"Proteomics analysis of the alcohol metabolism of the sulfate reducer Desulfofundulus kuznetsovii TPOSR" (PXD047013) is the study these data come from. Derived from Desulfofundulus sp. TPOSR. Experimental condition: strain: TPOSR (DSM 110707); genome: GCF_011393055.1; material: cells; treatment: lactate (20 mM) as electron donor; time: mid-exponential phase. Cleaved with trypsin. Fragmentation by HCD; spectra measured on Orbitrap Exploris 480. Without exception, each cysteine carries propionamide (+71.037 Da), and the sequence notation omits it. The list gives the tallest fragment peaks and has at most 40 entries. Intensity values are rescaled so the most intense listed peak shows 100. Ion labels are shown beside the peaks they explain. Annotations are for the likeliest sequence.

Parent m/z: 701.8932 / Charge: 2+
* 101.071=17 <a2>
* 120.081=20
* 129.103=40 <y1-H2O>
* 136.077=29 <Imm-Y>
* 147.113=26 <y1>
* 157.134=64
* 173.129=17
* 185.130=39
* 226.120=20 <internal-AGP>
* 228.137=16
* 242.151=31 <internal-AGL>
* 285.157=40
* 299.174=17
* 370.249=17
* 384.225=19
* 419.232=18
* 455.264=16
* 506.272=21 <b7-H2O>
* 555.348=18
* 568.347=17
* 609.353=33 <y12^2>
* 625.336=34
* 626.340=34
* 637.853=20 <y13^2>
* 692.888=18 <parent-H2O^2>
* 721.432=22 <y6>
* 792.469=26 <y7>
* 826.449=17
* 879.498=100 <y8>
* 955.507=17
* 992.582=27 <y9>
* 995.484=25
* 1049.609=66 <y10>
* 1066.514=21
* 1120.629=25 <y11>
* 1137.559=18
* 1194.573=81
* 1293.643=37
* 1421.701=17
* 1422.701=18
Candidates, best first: {"GAGPAGLSAAYQLVK": "99%"}
Molecular formula: C63H103N17O19; Monoisotopic mass: 1401.7616 Da; Precursor mass error: +7.3 ppm; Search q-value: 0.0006; Protein match: NADPH-dependent glutamate synthase beta chain (SAMN02745219_00786, A0A1M6CWT1); Protein positions: 258-272